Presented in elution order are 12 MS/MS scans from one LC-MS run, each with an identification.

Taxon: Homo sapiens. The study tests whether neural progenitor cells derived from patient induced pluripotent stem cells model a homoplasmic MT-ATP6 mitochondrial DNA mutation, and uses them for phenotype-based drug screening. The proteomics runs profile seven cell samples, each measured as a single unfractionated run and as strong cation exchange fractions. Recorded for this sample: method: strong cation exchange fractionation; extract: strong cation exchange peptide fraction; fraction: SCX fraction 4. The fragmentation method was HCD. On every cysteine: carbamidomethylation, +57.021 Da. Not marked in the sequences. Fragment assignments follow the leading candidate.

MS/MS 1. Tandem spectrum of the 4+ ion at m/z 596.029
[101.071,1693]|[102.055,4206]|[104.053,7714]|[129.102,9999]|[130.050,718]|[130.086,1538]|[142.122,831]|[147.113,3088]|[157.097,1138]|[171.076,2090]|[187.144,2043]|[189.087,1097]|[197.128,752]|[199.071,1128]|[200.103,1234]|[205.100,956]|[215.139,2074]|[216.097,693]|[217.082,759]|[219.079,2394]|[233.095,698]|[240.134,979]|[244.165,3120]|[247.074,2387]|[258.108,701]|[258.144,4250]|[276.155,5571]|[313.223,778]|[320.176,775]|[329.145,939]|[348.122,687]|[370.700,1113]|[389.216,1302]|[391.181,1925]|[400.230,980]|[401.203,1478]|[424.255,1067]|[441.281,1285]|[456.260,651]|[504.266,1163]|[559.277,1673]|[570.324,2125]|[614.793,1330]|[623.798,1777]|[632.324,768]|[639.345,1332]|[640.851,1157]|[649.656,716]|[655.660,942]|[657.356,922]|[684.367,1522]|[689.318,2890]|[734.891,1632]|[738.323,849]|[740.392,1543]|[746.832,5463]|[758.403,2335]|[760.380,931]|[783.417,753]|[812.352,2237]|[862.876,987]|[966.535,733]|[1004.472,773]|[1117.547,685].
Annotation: [(147.113, "y1"), (276.155, "y2"), (391.181, "y3"), (504.266, "y4"), (632.324, "y5"), (760.380, "y6"), (1117.547, "y9"), (559.277, "y9 2+"), (623.798, "y10 2+"), (689.318, "y11 2+"), (746.832, "y12 2+"), (812.352, "y13 2+"), (862.876, "y14 2+"), (313.223, "b3"), (441.281, "b4"), (570.324, "b5"), (657.356, "b6"), (758.403, "b7"), (1004.472, "b9"), (129.102, "y1-H2O"), (130.086, "y1-NH3"), (258.144, "y2-H2O"), (614.793, "y10-H2O 2+"), (424.255, "b4-NH3"), (639.345, "b6-H2O"), (320.176, "b6-H2O 2+"), (740.392, "b7-H2O"), (370.700, "b7-H2O 2+"), (171.076, "ST-H2O internal"), (189.087, "ST internal"), (199.071, "ES-H2O internal"), (200.103, "AQ internal"), (205.100, "TM-CO internal"), (217.082, "ES internal"), (219.079, "MD-CO internal"), (233.095, "TM internal"), (247.074, "MD internal"), (258.108, "QE internal"), (329.145, "AQE internal"), (348.122, "TMD internal"), (101.071, "Q immonium"), (102.055, "E immonium"), (104.053, "M immonium")]
Match: KLAQESTMDMENDKQQLDEK
Conf.: firm

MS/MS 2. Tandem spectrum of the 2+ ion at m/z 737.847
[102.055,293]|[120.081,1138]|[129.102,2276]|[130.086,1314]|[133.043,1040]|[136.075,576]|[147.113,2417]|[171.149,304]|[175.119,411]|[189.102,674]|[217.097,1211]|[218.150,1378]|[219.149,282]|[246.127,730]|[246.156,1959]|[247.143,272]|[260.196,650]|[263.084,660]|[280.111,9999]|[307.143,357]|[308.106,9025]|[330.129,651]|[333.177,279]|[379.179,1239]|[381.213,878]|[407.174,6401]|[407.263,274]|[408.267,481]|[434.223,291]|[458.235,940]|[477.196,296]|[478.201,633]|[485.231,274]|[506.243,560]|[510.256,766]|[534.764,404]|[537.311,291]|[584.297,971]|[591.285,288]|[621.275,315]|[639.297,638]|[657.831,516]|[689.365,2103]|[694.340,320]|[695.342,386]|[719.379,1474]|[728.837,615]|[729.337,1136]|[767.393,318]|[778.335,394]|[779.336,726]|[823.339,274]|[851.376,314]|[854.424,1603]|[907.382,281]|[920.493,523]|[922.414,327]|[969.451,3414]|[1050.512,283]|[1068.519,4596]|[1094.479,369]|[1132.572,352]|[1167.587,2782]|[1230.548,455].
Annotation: [(147.113, "y1"), (218.150, "y2"), (381.213, "y3"), (510.256, "y4"), (639.297, "y5"), (767.393, "y6"), (854.424, "y7"), (969.451, "y8"), (485.231, "y8 2+"), (1068.519, "y9"), (534.764, "y9 2+"), (1167.587, "y10"), (584.297, "y10 2+"), (657.831, "y11 2+"), (308.106, "b2"), (407.174, "b3"), (506.243, "b4"), (621.275, "b5"), (1094.479, "b9"), (129.102, "y1-H2O"), (130.086, "y1-NH3"), (1050.512, "y9-H2O"), (133.043, "a1"), (280.111, "a2"), (379.179, "a3"), (728.837, "parent-H2O 2+"), (729.337, "parent-NH3 2+"), (219.149, "FV-CO internal"), (247.143, "FV internal"), (102.055, "E immonium"), (120.081, "F immonium"), (136.075, "Y immonium")]
Match: CFVVDSKEEYAK
Conf.: firm

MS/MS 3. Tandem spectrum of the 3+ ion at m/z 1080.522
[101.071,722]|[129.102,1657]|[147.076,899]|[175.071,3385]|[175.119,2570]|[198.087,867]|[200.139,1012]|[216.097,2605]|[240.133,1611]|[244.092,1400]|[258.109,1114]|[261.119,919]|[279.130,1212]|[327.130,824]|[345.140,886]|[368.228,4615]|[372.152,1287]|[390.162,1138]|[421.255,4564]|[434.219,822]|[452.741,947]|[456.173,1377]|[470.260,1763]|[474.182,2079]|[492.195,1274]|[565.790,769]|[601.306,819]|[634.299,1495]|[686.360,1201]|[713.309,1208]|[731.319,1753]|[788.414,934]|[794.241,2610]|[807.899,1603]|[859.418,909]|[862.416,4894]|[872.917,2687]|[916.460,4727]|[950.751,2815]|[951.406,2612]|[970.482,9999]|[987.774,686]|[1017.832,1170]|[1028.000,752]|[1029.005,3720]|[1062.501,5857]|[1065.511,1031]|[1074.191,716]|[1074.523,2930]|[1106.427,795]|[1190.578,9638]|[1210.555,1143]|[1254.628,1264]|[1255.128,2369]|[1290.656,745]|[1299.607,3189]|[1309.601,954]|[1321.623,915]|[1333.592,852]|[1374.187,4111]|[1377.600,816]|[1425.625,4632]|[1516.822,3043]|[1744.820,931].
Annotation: [(175.119, "y1"), (452.741, "y7 2+"), (565.790, "y9 2+"), (601.306, "y10 2+"), (686.360, "y12 2+"), (807.899, "y14 2+"), (970.482, "y17 2+"), (1028.000, "y18 2+"), (1190.578, "y21 2+"), (1254.628, "y22 2+"), (1374.187, "y25 2+"), (492.195, "b5"), (731.319, "b8"), (859.418, "b9"), (1299.607, "b13"), (258.109, "b3-H2O"), (345.140, "b4-H2O"), (474.182, "b5-H2O"), (713.309, "b8-H2O"), (1074.191, "parent-H2O 3+"), (1074.523, "parent-NH3 3+"), (240.133, "PAA internal"), (368.228, "PAAK internal"), (1255.128, "y22 2+ M+1")]
Match: STSSEPAAKPEVDPVENEAVAPEFTNRNPR as its M+1 isotope
Conf.: good

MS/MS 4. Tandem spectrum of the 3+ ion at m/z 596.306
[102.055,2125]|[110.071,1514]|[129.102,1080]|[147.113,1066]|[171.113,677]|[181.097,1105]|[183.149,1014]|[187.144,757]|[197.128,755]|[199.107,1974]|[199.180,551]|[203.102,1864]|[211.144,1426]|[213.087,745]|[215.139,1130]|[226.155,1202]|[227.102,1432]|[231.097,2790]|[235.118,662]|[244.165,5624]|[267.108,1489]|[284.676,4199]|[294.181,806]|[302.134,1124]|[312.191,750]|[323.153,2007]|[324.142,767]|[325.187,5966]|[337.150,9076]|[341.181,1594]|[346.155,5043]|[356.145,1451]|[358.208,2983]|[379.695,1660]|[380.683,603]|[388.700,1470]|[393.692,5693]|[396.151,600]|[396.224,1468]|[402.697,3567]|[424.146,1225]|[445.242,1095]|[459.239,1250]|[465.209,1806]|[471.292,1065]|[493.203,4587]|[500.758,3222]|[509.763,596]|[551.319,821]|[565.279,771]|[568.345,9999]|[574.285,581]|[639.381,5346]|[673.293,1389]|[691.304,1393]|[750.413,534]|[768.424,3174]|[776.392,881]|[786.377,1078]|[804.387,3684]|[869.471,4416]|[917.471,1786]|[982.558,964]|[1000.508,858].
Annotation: [(147.113, "y1"), (244.165, "y2"), (358.208, "y3"), (471.292, "y4"), (568.345, "y5"), (284.676, "y5 2+"), (639.381, "y6"), (768.424, "y7"), (869.471, "y8"), (982.558, "y9"), (227.102, "b2"), (356.145, "b3"), (493.203, "b4"), (691.304, "b6"), (346.155, "b6 2+"), (804.387, "b7"), (402.697, "b7 2+"), (917.471, "b8"), (459.239, "b8 2+"), (509.763, "b9 2+"), (574.285, "b10 2+"), (129.102, "y1-H2O"), (226.155, "y2-H2O"), (341.181, "y3-NH3"), (551.319, "y5-NH3"), (750.413, "y7-H2O"), (673.293, "b6-H2O"), (337.150, "b6-H2O 2+"), (786.377, "b7-H2O"), (393.692, "b7-H2O 2+"), (1000.508, "b9-H2O"), (500.758, "b9-H2O 2+"), (565.279, "b10-H2O 2+"), (199.107, "a2"), (465.209, "a4"), (776.392, "a7"), (183.149, "PL-CO internal"), (187.144, "TL-CO internal"), (197.128, "TL-H2O internal"), (203.102, "TE-CO internal"), (211.144, "PL internal"), (213.087, "TE-H2O internal"), (215.139, "TL internal"), (231.097, "TE internal"), (235.118, "HP internal"), (267.108, "EH internal"), (294.181, "PTL-H2O internal"), (302.134, "TEA internal"), (312.191, "PTL internal"), (325.187, "PLN internal"), (396.151, "EEH internal"), (396.224, "APLN internal"), (102.055, "E immonium"), (110.071, "H immonium")]
Match: PEEHPTLLTEAPLNPK as its M+1 isotope
Conf.: good

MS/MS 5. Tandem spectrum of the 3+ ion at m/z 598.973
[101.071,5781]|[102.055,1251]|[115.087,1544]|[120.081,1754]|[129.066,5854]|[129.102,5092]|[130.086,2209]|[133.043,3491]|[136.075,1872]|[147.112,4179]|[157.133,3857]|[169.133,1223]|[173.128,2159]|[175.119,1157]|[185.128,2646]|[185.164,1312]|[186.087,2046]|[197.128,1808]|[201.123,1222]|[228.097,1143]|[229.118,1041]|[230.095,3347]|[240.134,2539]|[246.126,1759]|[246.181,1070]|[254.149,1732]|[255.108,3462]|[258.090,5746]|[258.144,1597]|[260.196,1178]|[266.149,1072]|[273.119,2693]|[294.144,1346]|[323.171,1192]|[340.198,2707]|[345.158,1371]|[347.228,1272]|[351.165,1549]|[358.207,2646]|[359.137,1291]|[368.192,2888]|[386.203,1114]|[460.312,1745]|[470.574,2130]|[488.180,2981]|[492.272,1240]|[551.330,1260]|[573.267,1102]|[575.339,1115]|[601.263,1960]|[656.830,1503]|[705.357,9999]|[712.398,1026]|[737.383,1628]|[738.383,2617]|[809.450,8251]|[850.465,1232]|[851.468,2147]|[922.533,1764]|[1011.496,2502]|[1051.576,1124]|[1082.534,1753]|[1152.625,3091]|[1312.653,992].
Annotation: [(147.112, "y1"), (260.196, "y2"), (347.228, "y3"), (460.312, "y4"), (575.339, "y5"), (712.398, "y6"), (809.450, "y7"), (922.533, "y8"), (1051.576, "y9"), (1152.625, "y10"), (1312.653, "y11"), (656.830, "y11 2+"), (705.357, "y12 2+"), (129.066, "b2"), (186.087, "b3"), (273.119, "b4"), (386.203, "b5"), (129.102, "y1-H2O"), (130.086, "y1-NH3"), (255.108, "b4-H2O"), (368.192, "b5-H2O"), (101.071, "a2"), (358.207, "a5"), (173.128, "SL-CO internal"), (201.123, "SL internal"), (229.118, "DL internal"), (230.095, "PC-CO internal"), (240.134, "GSL-H2O internal"), (258.090, "PC internal"), (258.144, "GSL internal"), (359.137, "PCT internal"), (488.180, "PCTE internal"), (601.263, "PCTEL internal"), (102.055, "E immonium"), (133.043, "C(cam) immonium")]
Match: GAGSLPCTELPHDLSLK
Conf.: firm

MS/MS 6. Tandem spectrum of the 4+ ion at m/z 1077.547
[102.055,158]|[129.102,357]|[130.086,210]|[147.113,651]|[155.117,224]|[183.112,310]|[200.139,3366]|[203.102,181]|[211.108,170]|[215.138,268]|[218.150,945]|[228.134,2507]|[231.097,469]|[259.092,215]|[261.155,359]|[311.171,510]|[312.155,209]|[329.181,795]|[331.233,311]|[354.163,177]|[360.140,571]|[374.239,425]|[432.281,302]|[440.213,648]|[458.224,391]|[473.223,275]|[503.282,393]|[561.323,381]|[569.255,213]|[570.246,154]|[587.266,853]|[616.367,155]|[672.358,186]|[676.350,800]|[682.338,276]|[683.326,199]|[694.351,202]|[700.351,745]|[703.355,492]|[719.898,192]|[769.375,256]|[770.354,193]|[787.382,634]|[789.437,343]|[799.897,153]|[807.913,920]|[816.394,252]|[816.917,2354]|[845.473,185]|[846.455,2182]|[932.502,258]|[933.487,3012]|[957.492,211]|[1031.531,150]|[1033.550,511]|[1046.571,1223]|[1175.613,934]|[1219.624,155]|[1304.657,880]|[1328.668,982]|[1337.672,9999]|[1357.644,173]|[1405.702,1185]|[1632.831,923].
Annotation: [(147.113, "y1"), (261.155, "y2"), (374.239, "y3"), (503.282, "y4"), (616.367, "y5"), (845.473, "y7"), (932.502, "y8"), (1033.550, "y9"), (1337.672, "y24 2+"), (129.102, "y1-H2O"), (130.086, "y1-NH3"), (1328.668, "y24-H2O 2+"), (102.055, "E immonium")]
Match: (+43.01)-RAKTEKQRSDYARELEELSERLEEAGGVTSTQIELNK
Conf.: good

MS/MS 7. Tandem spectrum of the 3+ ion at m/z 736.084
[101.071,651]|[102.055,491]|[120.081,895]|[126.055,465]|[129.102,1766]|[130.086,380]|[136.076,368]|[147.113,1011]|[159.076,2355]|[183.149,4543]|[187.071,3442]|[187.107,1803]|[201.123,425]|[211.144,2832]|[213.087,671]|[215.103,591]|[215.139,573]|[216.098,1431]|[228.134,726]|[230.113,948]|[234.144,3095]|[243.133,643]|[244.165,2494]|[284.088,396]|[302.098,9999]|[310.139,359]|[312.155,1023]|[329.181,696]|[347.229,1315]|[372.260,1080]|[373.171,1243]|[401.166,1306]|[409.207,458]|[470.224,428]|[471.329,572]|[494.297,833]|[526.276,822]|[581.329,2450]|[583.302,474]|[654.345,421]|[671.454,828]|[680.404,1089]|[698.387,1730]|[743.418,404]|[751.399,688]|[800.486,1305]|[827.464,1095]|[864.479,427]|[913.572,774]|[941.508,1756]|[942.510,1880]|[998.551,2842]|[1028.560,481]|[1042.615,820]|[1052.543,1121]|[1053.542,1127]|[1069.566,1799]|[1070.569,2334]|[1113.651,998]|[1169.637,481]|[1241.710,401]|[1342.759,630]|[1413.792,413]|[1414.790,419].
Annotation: [(147.113, "y1"), (244.165, "y2"), (372.260, "y3"), (471.329, "y4"), (800.486, "y7"), (913.572, "y8"), (1042.615, "y9"), (1113.651, "y10"), (1241.710, "y11"), (1342.759, "y12"), (1413.792, "y13"), (998.551, "y19 2+"), (698.387, "y20 3+"), (211.144, "b2"), (864.479, "b9"), (129.102, "y1-H2O"), (130.086, "y1-NH3"), (941.508, "y18-NH3 2+"), (183.149, "a2"), (310.139, "PPD internal"), (312.155, "PDV internal"), (373.171, "DVSA internal"), (409.207, "PPDV internal"), (470.224, "PDVSA internal"), (101.071, "Q immonium"), (102.055, "E immonium"), (1414.790, "y13 M+1")]
Match: LPPDVSALATQAEIESIVKPK
Conf.: firm

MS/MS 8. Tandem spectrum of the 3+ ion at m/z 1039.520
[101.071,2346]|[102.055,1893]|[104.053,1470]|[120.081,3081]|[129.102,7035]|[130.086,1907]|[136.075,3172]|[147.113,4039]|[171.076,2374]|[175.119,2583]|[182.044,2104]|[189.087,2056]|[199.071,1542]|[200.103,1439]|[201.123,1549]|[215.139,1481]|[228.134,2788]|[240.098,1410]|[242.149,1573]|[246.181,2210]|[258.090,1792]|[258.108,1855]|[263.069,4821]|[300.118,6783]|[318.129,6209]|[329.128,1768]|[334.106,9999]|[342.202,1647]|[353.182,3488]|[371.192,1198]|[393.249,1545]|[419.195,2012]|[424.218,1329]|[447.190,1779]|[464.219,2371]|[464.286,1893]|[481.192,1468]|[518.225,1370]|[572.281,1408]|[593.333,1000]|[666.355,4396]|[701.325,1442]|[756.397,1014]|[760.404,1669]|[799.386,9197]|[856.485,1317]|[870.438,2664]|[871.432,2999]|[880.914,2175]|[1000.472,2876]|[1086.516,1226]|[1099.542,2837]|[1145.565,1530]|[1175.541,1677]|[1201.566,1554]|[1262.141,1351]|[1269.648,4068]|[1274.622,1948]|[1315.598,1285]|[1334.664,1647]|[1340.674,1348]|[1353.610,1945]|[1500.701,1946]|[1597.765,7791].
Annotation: [(175.119, "y1"), (572.281, "y4"), (701.325, "y5"), (871.432, "y7"), (1000.472, "y8"), (1099.542, "y9"), (1269.648, "y11"), (1340.674, "y12"), (1500.701, "y13"), (1597.765, "y14"), (799.386, "y14 2+"), (880.914, "y15 2+"), (228.134, "b4 2+"), (242.149, "AGL internal"), (300.118, "STE-H2O internal"), (318.129, "STE internal"), (329.128, "PCA internal"), (342.202, "LVE internal"), (481.192, "STEY internal"), (102.055, "E immonium"), (120.081, "F immonium"), (136.075, "Y immonium")]
Match: (+42.01)-VKANDTLVRSTEYPCAGLVEGLEYSFR
Conf.: good

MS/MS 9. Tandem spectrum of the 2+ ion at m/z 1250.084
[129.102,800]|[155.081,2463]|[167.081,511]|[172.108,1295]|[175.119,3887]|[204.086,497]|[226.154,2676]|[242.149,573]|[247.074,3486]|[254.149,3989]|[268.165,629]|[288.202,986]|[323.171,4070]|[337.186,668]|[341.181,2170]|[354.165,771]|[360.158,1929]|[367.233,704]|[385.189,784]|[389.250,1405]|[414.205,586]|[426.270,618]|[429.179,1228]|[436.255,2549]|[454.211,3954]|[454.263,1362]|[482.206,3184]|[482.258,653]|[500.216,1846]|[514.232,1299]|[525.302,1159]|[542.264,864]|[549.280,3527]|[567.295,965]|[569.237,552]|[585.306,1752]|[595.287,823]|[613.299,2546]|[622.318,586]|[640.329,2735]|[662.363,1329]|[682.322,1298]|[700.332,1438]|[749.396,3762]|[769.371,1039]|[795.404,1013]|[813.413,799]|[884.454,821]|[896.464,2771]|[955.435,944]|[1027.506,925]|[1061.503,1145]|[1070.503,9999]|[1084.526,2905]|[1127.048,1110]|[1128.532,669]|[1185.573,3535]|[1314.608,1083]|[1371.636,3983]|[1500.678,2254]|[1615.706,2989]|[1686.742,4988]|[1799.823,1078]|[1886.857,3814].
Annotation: [(1027.506, "y9"), (1084.526, "y10"), (1185.573, "y11"), (1371.636, "y13"), (1500.678, "y14"), (1615.706, "y15"), (1686.742, "y16"), (1799.823, "y17"), (1886.857, "y18"), (1070.503, "y21 2+"), (1127.048, "y22 2+"), (247.074, "b2"), (360.158, "b3"), (514.232, "b5"), (613.299, "b6"), (700.332, "b7"), (813.413, "b8"), (884.454, "b9"), (1128.532, "b11"), (1314.608, "b13"), (1061.503, "y21-H2O 2+"), (595.287, "b6-H2O"), (682.322, "b7-H2O"), (795.404, "b8-H2O"), (155.081, "PG internal"), (254.149, "PGV internal"), (268.165, "LPG internal"), (341.181, "PGVS internal"), (367.233, "LPGV internal"), (454.263, "PGVSI internal"), (525.302, "PGVSIA internal")]
Match: MDLPGVSIADEGETGM(+15.99)FSLSTIRG
Conf.: good

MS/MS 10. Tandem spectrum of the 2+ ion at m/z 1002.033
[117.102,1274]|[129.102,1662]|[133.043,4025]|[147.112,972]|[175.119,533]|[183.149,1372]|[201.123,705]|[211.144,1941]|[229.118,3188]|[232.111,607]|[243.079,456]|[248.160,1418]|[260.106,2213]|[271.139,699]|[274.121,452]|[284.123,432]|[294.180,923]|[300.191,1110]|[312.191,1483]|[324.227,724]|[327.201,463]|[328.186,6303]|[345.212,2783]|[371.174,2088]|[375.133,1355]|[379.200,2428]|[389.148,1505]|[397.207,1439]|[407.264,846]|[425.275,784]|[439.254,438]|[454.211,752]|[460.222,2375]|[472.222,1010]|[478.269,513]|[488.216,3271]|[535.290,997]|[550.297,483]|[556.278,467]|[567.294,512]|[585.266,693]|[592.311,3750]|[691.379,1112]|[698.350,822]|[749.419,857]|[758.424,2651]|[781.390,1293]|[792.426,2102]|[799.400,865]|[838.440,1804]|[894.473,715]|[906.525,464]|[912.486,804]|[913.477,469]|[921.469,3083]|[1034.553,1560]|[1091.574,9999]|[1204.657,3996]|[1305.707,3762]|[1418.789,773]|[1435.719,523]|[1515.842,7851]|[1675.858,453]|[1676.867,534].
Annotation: [(147.112, "y1"), (248.160, "y2"), (379.200, "y3"), (478.269, "y4"), (535.290, "y5"), (592.311, "y6"), (691.379, "y7"), (792.426, "y8"), (921.469, "y9"), (1034.553, "y10"), (1091.574, "y11"), (1204.657, "y12"), (1305.707, "y13"), (1418.789, "y14"), (1515.842, "y15"), (758.424, "y15 2+"), (1675.858, "y16"), (838.440, "y16 2+"), (229.118, "b2"), (328.186, "b3"), (488.216, "b4"), (585.266, "b5"), (698.350, "b6"), (799.400, "b7"), (912.486, "b8"), (129.102, "y1-H2O"), (749.419, "y15-H2O 2+"), (781.390, "b7-H2O"), (894.473, "b8-H2O"), (201.123, "a2"), (300.191, "a3"), (460.222, "a4"), (183.149, "PL-CO internal"), (211.144, "PL internal"), (232.111, "VC-CO internal"), (260.106, "VC internal"), (294.180, "PLT-H2O internal"), (312.191, "PLT internal"), (371.174, "CPL internal"), (375.133, "DVC internal"), (425.275, "PLTL internal"), (472.222, "CPLT internal"), (133.043, "C(cam) immonium"), (1676.867, "y16 M+1")]
Match: LDVCPLTLGIETVGGVMTK
Conf.: firm

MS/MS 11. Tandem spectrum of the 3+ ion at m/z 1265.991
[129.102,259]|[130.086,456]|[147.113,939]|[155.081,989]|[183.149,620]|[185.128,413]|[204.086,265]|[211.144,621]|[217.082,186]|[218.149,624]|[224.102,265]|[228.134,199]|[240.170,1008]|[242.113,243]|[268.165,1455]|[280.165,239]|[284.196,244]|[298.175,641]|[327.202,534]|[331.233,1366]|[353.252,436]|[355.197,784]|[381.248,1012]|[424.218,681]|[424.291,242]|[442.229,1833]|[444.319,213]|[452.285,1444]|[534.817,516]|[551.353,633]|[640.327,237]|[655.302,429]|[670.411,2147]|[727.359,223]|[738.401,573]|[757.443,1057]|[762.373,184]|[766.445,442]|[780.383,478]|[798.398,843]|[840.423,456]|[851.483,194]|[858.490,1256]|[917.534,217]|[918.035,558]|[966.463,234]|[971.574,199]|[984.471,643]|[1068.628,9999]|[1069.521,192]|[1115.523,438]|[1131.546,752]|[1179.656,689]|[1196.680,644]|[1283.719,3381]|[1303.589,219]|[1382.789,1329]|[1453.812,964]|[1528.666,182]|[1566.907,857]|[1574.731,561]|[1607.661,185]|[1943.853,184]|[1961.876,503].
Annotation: [(147.113, "y1"), (218.149, "y2"), (331.233, "y3"), (444.319, "y4"), (670.411, "y6"), (757.443, "y7"), (858.490, "y8"), (971.574, "y9"), (1068.628, "y10"), (534.817, "y10 2+"), (1196.680, "y11"), (1283.719, "y12"), (1382.789, "y13"), (1453.812, "y14"), (1566.907, "y15"), (917.534, "y18 2+"), (242.113, "b3"), (355.197, "b4"), (442.229, "b5"), (640.327, "b7"), (727.359, "b8"), (798.398, "b9"), (984.471, "b10"), (1131.546, "b11"), (1303.589, "b13"), (1574.731, "b16"), (1961.876, "b20"), (129.102, "y1-H2O"), (130.086, "y1-NH3"), (1179.656, "y11-NH3"), (224.102, "b3-H2O"), (424.218, "b5-H2O"), (780.383, "b9-H2O"), (966.463, "b10-H2O"), (327.202, "a4"), (155.081, "PG internal"), (183.149, "PL-CO internal"), (185.128, "AL internal"), (211.144, "PL internal"), (217.082, "SE internal"), (268.165, "PGI internal"), (280.165, "SPL-H2O internal"), (284.196, "GIL internal"), (298.175, "SPL internal"), (381.248, "PGIL internal"), (452.285, "PGILA internal"), (551.353, "PGILAV internal"), (918.035, "y18 2+ M+1")]
Match: GSPLSPTSAWFGDSALSEGNPGILAVSQPITSPEILAK as its M+1 isotope
Conf.: good

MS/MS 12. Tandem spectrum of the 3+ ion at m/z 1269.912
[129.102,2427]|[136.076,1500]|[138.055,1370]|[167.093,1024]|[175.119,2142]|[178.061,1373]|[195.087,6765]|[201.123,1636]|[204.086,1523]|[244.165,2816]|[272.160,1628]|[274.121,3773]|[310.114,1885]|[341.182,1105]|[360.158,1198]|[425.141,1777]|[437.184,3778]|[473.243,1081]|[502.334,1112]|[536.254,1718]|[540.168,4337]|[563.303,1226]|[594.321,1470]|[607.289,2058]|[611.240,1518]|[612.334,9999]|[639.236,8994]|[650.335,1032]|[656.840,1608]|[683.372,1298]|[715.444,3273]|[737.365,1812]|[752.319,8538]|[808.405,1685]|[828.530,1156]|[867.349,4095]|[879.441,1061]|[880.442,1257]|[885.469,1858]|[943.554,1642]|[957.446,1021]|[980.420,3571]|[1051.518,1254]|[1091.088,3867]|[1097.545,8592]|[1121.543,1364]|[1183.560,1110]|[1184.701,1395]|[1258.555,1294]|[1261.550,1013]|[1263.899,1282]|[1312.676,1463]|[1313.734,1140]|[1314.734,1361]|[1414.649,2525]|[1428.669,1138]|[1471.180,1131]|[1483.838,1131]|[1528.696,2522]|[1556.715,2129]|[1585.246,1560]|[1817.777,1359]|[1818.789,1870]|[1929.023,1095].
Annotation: [(244.165, "y2"), (612.334, "y6"), (683.372, "y7"), (885.469, "y9"), (1097.545, "y11"), (1312.676, "y13"), (656.840, "y13 2+"), (957.446, "y18 2+"), (1414.649, "y26 2+"), (1471.180, "y27 2+"), (1528.696, "y28 2+"), (1585.246, "y29 2+"), (195.087, "b2"), (310.114, "b3"), (425.141, "b4"), (540.168, "b5"), (639.236, "b6"), (752.319, "b7"), (867.349, "b8"), (129.102, "y1-H2O"), (594.321, "y6-H2O"), (167.093, "a2"), (611.240, "a6"), (1263.899, "parent-H2O 3+"), (341.182, "KPD internal")]
Match: GHDDDVIDIEDDLDDVIEEVEDSKPDTTAPPSSPK
Conf.: good